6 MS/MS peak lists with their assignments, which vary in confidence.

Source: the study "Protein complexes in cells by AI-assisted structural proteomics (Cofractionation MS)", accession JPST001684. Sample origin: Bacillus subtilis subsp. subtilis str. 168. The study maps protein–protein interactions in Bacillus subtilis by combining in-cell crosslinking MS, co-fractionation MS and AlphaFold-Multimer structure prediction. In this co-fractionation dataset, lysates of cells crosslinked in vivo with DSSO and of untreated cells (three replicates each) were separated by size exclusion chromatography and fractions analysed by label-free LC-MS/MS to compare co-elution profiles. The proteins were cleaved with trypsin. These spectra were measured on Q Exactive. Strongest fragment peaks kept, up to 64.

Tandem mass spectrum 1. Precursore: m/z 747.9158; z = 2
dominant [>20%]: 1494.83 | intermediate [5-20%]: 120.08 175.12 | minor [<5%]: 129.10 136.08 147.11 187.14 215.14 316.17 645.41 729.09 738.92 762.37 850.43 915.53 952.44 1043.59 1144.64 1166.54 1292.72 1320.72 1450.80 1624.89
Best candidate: VSFTGAMRPFLIR
Match confidence: 0.60
Close rivals: something unlisted (0.40)
Labelled peaks:
- immonium F, 120.08
- y1, 175.12
- b3-H2O, 316.17
- y5, 645.41
- precursor-H2O++, 738.92
- b8, 850.43
- y7-NH3, 915.53
- y9-NH3, 1043.59
- y10-NH3, 1144.64
- a12, 1292.72
- b12, 1320.72
- precursor, 1494.83

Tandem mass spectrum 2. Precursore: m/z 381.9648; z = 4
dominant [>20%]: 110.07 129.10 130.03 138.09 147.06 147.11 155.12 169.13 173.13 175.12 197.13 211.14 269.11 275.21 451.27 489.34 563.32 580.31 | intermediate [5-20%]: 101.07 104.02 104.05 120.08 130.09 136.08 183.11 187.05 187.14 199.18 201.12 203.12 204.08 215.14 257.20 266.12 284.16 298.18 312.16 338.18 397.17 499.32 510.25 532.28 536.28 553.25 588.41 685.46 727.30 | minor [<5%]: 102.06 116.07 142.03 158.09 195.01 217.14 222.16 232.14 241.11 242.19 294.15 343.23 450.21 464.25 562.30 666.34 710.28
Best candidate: LMHQVGC[+71.0371]PVTIKK
Match confidence: 0.90
Close rivals: none close
Taxon: Bacillus subtilis
Labelled peaks:
- immonium Q, 101.07
- immonium M, 104.05
- immonium H, 110.07
- y1-H2O, 129.10
- y1-NH3, 130.09
- y1, 147.11
- a2, 217.14
- y2-H2O, 257.20
- y2, 275.21
- internal PVT, 298.18
- y6++, 343.23
- internal MHQ, 397.17
- y4, 489.34
- b4, 510.25
- y5, 588.41
- b6, 666.34
- y6, 685.46

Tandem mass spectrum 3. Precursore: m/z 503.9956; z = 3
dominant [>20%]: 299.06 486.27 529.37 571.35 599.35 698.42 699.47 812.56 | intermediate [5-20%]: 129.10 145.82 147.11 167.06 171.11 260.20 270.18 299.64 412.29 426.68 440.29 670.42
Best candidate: RSLELVIGILGVLK
Match confidence: 0.99
Close rivals: none close
Formula: C70H128N18O18
Share of listed intensity explained: 72%
Bond coverage: 7 of 13
Taxon: Bacillus subtilis
Order taken from the database: R1-E4, G8-I9, L10-V12
Labelled peaks:
- y1-H2O, 129.10
- y1, 147.11
- internal IG, 171.11
- y2, 260.20
- b4, 486.27
- y5, 529.37
- b5, 599.35
- b6, 698.42
- y7, 699.47
- y8, 812.56

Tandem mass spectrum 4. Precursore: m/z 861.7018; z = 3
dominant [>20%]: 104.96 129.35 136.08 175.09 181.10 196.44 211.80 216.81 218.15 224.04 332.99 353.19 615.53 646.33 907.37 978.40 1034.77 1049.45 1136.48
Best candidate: AMNQDAPIYQGSGGGSAASNDDEEAK
Match confidence: 0.60
Close rivals: something unlisted (0.40)
Labelled peaks:
- immonium Y, 136.08
- a2, 175.09
- y2, 218.15
- internal PIYQGS, 646.33
- y8, 907.37
- y9, 978.40
- y10, 1049.45
- y11, 1136.48

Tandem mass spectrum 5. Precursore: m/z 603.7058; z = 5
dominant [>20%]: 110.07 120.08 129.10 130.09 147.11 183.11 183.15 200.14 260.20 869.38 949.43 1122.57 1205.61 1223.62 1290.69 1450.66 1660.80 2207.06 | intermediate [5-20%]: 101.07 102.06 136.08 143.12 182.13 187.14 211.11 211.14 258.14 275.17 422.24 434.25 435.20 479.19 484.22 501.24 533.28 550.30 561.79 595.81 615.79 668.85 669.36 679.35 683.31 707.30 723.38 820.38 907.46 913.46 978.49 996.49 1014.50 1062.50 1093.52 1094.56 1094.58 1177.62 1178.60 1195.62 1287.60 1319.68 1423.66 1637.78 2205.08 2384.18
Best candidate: QVGSFLGKGEHTLPIYGHDADIEQFQK
Match confidence: 0.90
Close rivals: none close
Formula: C136H204N36O42
Share of listed intensity explained: 57%
Bond coverage: 12 of 26
Taxon: Bacillus subtilis
Order taken from the database: Q1-L13, P14-I15, D21-I22
Labelled peaks:
- a1, 101.07
- immonium E, 102.06
- immonium H, 110.07
- immonium F, 120.08
- y1-H2O, 129.10
- y1-NH3, 130.09
- immonium Y, 136.08
- y1, 147.11
- internal LP-CO, 183.15
- a2, 200.14
- b2-NH3, 211.11
- internal LP, 211.14
- y2-NH3, 258.14
- y2, 275.17
- y3, 422.24
- y12+++, 484.22
- b5-H2O, 501.24
- y4-NH3, 533.28
- y4, 550.30
- b11-H2O++, 561.79
- y10++, 615.79
- b13-H2O++, 668.85
- y5, 679.35
- internal PIYGHD, 683.31
- y7, 907.46
- y8, 978.49
- y18-NH3++, 1062.50
- y9, 1093.52
- b11-H2O, 1122.57
- b12-H2O, 1223.62
- y11, 1287.60
- y12, 1450.66
- y14, 1660.80
- b21-H2O, 2205.08

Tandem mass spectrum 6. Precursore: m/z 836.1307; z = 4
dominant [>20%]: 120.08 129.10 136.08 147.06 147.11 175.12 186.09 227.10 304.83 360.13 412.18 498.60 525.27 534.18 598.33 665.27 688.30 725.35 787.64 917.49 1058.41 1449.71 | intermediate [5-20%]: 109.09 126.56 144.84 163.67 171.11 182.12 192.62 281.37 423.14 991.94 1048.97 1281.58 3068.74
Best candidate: LGC[+71.0371]EVDFPEGQIC[+71.0371]C[+71.0371]GQPAYNSGYVHDAKK
Match confidence: 0.90
Close rivals: none close
Taxon: Bacillus subtilis
Labelled peaks:
- immonium F, 120.08
- y1-H2O, 129.10
- immonium Y, 136.08
- y1, 147.11
- b2, 171.11
- internal C[+71.0371]GQ, 360.13
- internal PEGQ, 412.18
- internal PEGQI, 525.27
- internal C[+71.0371]C[+71.0371]GQ, 534.18
- y5, 598.33
- b6, 688.30
- y13++, 725.35
- y8, 917.49
- y17++, 991.94
- y13, 1449.71